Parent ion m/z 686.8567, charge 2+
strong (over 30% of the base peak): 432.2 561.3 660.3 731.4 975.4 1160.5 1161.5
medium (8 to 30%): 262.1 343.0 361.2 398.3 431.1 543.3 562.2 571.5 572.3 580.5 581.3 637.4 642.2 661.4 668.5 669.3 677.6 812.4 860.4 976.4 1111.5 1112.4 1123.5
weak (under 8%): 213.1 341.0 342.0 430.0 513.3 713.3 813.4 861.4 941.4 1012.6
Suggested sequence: VIGQDEAVEAVSR
P(correct): 99%
Modifications: none
Elemental formula: C57H97N17O22
Precursor error: -0.4 ppm
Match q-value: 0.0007
Neutral mass: 1371.699 Da
What each peak is:
mz,ion
262.1,y2
361.2,y3
432.2,y4
561.3,y5
660.3,y6
731.4,y7
860.4,y8
975.4,y9
1160.5,y11
637.4,y12++
213.1,b2
398.3,b4
513.3,b5
642.2,b6
812.4,b8
941.4,b9
1012.6,b10
1111.5,b11
543.3,y5-H2O or y10-H2O++
677.6,precursor-H2O++
562.2,y5 isotope
661.4,y6 isotope
813.4,b8 isotope
861.4,y8 isotope
976.4,y9 isotope
1112.4,b11 isotope
1161.5,y11 isotope

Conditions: Cleavage enzyme: trypsin. MS instrument: LTQ Orbitrap Velos | fragmentation: CID. Fragment tolerance: 0.5 m/z.